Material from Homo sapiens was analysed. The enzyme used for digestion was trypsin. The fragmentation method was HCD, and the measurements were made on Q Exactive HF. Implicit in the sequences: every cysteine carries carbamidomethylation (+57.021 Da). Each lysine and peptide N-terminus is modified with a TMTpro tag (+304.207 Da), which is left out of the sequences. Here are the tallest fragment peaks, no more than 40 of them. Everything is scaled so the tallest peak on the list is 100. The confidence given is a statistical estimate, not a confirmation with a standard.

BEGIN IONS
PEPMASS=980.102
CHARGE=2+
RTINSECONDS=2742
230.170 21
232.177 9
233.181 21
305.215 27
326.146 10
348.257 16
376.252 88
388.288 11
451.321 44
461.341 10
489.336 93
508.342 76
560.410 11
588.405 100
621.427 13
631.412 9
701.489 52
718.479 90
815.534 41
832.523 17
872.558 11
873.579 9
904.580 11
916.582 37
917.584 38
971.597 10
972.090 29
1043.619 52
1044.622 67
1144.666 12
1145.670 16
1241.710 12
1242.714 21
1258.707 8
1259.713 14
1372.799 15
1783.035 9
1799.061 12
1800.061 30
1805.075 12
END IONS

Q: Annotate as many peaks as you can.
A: [(451.321, "y1"), (508.342, "y2"), (621.427, "y3"), (718.479, "y4"), (832.523, "y5"), (1043.619, "y7"), (1144.666, "y8"), (1258.707, "y9"), (376.252, "b1"), (489.336, "b2"), (588.405, "b3"), (701.489, "b4"), (815.534, "b5"), (916.582, "b6"), (1241.710, "b9"), (348.257, "a1"), (461.341, "a2"), (560.410, "a3"), (326.146, "internal PNN"), (305.215, "cleaved tag"), (917.584, "b6 13C"), (1044.622, "y7 13C"), (1145.670, "y8 13C")]

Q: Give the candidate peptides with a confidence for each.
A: ALVLNTPNNPLGK
Confidence: 99%

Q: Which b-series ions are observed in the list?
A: b1, b2, b3, b4, b5, b6 and b9.

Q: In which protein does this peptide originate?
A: Kynurenine--oxoglutarate transaminase 1 (KYAT1, Q16773), residues 177 to 189.

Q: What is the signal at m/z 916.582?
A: At m/z 916.582: b6, corresponding to the first 6 residues (ALVLNT), charge 1+.